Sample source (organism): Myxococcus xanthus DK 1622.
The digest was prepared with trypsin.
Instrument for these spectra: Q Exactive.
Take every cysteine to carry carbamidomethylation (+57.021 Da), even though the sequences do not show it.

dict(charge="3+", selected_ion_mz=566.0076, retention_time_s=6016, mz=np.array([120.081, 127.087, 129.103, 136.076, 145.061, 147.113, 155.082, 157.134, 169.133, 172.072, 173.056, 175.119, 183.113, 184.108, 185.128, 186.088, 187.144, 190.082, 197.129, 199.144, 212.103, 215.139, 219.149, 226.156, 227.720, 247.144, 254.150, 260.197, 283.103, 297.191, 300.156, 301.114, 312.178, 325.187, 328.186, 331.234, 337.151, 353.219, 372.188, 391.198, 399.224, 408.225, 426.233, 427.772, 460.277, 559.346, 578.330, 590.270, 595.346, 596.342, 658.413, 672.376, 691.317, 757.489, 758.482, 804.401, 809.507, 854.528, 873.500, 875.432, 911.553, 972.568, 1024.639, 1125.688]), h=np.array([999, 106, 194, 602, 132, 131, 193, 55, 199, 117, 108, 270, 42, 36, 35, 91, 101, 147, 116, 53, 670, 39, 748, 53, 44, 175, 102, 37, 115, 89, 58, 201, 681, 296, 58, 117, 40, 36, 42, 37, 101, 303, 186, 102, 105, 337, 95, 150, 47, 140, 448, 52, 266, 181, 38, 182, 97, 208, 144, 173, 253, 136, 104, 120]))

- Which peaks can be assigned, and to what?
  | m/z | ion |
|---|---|
| 120.08 | Imm-F |
| 129.10 | y1-H2O |
| 147.11 | y1 |
| 219.15 | a2 |
| 247.14 | b2 |
| 254.15 | int. GPV |
| 260.20 | y2 |
| 300.16 | int. VEA |
| 325.19 | int. PNI |
| 328.19 | int. VVE |
| 331.23 | y3 |
| 353.22 | int. GPVV |
| 399.22 | int. VVEA |
| 426.23 | int. PNIT |
| 427.77 | y8++ |
| 460.28 | y4 |
| 559.35 | y5 |
| 595.35 | int. PVVVEA |
| 596.34 | int. PNITIG |
| 658.41 | y6 |
| 672.38 | b6 |
| 757.49 | y7 |
| 854.53 | y8 |
| 911.55 | y9 |
| 1024.64 | y10 |
| 1125.69 | y11 |

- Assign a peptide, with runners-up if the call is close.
  * FVPNITIGPVVVEAIK - 99%

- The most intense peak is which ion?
  Ion: Imm-F. m/z: 120.081. Corresponds to the immonium ion of phenylalanine.

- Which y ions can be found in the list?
  y1, y2, y3, y4, y5, y6, y7, y8, y9, y10 and y11.